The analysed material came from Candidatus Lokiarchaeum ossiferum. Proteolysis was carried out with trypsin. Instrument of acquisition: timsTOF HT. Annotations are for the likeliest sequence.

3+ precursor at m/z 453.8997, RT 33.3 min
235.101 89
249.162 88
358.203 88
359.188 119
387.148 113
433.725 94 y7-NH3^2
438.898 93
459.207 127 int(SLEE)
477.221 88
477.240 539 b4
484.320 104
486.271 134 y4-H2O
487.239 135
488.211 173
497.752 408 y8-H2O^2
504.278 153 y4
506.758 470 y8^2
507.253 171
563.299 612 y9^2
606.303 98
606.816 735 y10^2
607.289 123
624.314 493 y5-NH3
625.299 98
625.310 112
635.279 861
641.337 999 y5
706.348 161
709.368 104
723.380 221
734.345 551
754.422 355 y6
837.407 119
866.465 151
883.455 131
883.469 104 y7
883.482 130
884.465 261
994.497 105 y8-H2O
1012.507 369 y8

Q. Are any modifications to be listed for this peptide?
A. Nope.

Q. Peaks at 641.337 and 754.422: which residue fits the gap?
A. They sit 113.085 apart, and that matches leucine or isoleucine (L/I) (residue mass 113.084).

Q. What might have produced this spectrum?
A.
* FSLEEIHQQTK (0.99)